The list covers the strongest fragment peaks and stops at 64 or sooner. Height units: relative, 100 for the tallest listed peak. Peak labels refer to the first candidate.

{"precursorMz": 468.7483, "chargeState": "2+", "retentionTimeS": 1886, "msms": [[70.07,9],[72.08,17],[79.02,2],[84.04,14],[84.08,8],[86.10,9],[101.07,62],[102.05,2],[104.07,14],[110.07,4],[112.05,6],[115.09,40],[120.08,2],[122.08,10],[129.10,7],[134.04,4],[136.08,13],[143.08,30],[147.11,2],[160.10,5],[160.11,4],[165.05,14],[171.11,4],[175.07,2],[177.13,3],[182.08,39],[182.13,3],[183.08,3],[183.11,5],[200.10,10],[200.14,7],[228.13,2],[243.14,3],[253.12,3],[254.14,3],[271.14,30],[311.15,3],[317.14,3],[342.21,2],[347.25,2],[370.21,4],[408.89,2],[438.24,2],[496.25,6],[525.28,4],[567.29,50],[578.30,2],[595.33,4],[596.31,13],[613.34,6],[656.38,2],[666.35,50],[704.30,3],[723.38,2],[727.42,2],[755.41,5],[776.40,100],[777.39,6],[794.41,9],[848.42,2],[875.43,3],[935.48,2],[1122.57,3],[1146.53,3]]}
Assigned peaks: {"182.08": "y1 +Y", "253.12": "y2 +A", "496.25": "y4 +RS", "567.29": "y5 +A", "666.35": "y6 +V", "794.41": "y7 +Q", "143.08": "b2 +AA", "271.14": "b3 +Q", "370.21": "b4 +V", "755.41": "b8", "776.40": "y7-H2O", "777.39": "y7-NH3", "848.42": "y8-NH3", "115.09": "a2", "243.14": "a3", "342.21": "a4", "727.42": "a8", "171.11": "internal VA", "200.10": "internal AQ", "200.14": "internal QV-CO", "228.13": "internal QV", "72.08": "immonium V", "84.04": "immonium Q-NH3", "101.07": "immonium Q", "136.08": "immonium Y"}
ID: AAQVARSAY
Estimated confidence: near certain, 99%
Calculated monoisotopic mass: 935.4825 Da | Precursor mass error: -0.5 ppm | Protein match: Nucleolar pre-ribosomal-associated protein 1 (URB1, O60287) | Residues: 1838-1846 | Organism: Homo sapiens | Precursor neutral mass: 935.482 Da | Residues whose order the peaks leave open: R6-S7

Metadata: The study covers Homo sapiens and Human immunodeficiency virus 1. The sample: strain: CD4.221-C*12:02; material: B lymphoblastoid cells; treatment: HIV-1 NL4-3 infection; genotype: virus wild type; time: 3 days post infection; extract: HLA class I peptides (W6/32 immunoprecipitation); fraction: even fraction pool. No enzymatic digestion preceded the measurement of these peptides. Acquired on Q Exactive HF.